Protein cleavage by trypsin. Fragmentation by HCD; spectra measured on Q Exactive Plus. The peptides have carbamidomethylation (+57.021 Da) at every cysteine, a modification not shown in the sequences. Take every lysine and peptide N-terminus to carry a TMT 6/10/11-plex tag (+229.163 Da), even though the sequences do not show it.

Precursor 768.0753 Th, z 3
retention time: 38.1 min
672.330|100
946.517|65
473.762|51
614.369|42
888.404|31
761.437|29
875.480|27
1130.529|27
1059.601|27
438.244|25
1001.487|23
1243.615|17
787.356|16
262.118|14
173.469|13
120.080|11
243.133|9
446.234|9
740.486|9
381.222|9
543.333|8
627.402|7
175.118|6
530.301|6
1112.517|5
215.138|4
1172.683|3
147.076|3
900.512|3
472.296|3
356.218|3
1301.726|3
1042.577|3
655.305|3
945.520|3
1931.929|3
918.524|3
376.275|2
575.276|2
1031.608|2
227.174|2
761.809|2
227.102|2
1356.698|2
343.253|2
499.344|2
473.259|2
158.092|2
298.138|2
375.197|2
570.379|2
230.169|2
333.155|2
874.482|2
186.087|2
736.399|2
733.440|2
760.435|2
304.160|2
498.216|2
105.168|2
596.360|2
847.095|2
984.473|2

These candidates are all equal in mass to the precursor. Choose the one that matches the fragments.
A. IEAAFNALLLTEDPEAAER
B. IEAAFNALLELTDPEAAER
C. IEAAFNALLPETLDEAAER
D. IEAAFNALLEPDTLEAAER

B
How many b and y ions does each candidate match? 19 for A, 22 for B, 17 for C and 19 for D.

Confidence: confident, 99%
Ion assignments: 120.080 = imm. F, 158.092 = y1-NH3, 175.118 = y1, 186.087 = internal NA, 215.138 = internal LT, 227.102 = internal PE, 227.174 = internal LL, 230.169 = tag ion, 243.133 = internal LE, 262.118 = internal FN, 298.138 = internal PEA, 304.160 = y2, 333.155 = internal AFN, 343.253 = b1, 356.218 = internal LLE, 375.197 = y3, 446.234 = y4, 472.296 = b2, 498.216 = internal PEAAE, 543.333 = b3, 575.276 = y5, 596.360 = b4-H2O, 614.369 = b4, 655.305 = y6-NH3, 672.330 = y6, 733.440 = a5, 761.437 = b5, 787.356 = y7, 875.480 = b6, 888.404 = y8, 918.524 = a7, 946.517 = b7, 1001.487 = y9, 1031.608 = a8, 1042.577 = b8-NH3, 1059.601 = b8, 1112.517 = y10-H2O, 1130.529 = y10, 1172.683 = b9, 1243.615 = y11, 1301.726 = b10, 1356.698 = y12